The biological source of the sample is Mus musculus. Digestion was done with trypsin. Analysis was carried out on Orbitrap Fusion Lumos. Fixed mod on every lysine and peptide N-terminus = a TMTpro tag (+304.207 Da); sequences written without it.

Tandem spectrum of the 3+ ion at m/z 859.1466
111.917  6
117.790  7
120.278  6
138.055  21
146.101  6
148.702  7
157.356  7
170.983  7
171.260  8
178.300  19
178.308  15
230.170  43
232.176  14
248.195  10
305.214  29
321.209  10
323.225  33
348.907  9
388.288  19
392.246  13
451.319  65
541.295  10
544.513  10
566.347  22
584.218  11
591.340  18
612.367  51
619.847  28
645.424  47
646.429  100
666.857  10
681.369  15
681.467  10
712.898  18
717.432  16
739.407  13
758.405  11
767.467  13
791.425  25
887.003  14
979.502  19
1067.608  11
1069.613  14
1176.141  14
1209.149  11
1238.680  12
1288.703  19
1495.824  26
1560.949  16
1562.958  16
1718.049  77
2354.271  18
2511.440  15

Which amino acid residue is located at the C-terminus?
K = lysine.

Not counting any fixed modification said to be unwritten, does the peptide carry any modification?
Yes. Mods: oxidation on M12.

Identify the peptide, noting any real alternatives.
* SQAAEKPLVSQM[Oxidation]DDK (confidence 99%)

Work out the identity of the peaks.
451.319 y1 +K, 566.347 y2 +D, 681.369 y3 +D, 392.246 b1 +S, 591.340 b3 +QA, 791.425 b5 +AE, 612.367 b6^2+ +K, 717.432 b8^2+ +PL, 979.502 y6-CH4SO, 1288.703 y9-CH4SO, 305.214 whole tag

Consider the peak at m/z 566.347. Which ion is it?
m/z 566.347 is assigned as y2, that is, the last 2 residues (DK), charge 1+.

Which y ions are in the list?
y1, y2 and y3.

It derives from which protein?
RNA exonuclease 4 (Rexo4, Q6PAQ4), residues 95 to 109.